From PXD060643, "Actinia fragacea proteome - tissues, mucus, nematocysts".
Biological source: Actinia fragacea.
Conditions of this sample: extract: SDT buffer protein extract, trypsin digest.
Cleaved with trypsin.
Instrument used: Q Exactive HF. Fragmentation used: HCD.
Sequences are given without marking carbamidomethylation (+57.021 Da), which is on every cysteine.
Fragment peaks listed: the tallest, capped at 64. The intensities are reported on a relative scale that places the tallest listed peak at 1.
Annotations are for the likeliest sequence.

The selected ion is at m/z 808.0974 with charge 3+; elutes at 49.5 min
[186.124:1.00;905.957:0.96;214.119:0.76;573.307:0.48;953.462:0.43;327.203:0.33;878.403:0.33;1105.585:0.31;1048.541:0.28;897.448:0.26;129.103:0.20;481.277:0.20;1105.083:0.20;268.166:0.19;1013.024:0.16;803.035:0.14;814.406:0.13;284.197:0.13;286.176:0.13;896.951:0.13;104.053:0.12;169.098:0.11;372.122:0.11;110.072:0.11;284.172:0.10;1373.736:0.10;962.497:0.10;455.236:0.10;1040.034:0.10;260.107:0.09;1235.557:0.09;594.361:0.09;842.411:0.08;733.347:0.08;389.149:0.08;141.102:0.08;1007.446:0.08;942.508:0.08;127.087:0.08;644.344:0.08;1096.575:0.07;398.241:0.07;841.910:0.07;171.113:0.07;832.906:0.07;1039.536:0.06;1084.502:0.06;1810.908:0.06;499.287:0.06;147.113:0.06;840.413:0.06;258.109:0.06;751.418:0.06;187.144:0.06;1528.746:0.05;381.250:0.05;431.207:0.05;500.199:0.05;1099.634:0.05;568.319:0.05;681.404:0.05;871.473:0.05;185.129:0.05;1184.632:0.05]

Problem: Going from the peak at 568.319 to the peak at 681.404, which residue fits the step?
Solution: They sit 113.085 apart, and that matches leucine or isoleucine (L/I) (residue mass 113.084).

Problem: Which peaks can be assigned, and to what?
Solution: 147.113 = y1 +K, 284.172 = y2 +H, 455.236 = y4 +GN, 568.319 = y5 +I, 681.404 = y6 +L, 1099.634 = y9 +RYV, 1810.908 = y16, 905.957 = y16(2+), 962.497 = y17(2+) +I, 1048.541 = y19(2+) +AT, 1105.083 = y20(2+) +I, 214.119 = b2 +NV, 327.203 = b3 +I, 398.241 = b4 +A, 499.287 = b5 +T, 129.103 = y1-H2O, 896.951 = y16-H2O(2+), 897.448 = y16-NH3(2+), 1039.536 = y19-H2O(2+), 1040.034 = y19-NH3(2+), 1096.575 = y20-NH3(2+), 481.277 = b5-H2O, 594.361 = b6-H2O, 186.124 = a2, 171.113 = int(IG), 185.129 = int(IA), 268.166 = int(IPG), 284.197 = int(VIA), 286.176 = int(IAT), 500.199 = int(PGSEE), 110.072 = immonium H, 1105.585 = y20(2+) iso1

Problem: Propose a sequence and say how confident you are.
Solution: {"NVIATIPGSEEPDRYVLIGNHK": 0.99}